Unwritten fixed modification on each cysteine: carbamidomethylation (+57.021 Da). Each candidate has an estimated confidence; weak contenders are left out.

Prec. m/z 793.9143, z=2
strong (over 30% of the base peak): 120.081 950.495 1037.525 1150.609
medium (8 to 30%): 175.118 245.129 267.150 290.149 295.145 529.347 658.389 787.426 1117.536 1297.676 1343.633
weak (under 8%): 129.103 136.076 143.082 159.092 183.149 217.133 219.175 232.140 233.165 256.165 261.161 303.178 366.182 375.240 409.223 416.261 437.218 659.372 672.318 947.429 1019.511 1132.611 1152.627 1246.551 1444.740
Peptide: AAFFLSYEELLQR (confidence 0.99)
Modified residues: none
Formula: C75H111N17O21
Monoisotopic mass: 1585.8140 Da
Mass error: +0.0 ppm
Matched intensity: 84%
Bonds covered: 11 of 12
Precursor neutral mass: 1585.814 Da
Explained peaks: {"y8": 1037.525, "imm F": 120.081, "y9": 1150.609, "y7": 950.495, "b3": 290.149, "y6": 787.426, "y10": 1297.676, "y5": 658.389, "FF internal": 295.145, "FF-CO internal": 267.150, "y1": 175.118, "y4": 529.347, "b4": 437.218, "imm Y": 136.076, "b2": 143.082, "y11": 1444.740, "y2": 303.178, "y8-H2O": 1019.511, "a4": 409.223, "FL-CO internal": 233.165, "y3": 416.261, "AFF internal": 366.182, "y9-H2O": 1132.611, "FL internal": 261.161}

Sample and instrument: The sample was sourced from Homo sapiens. The sample was digested using trypsin.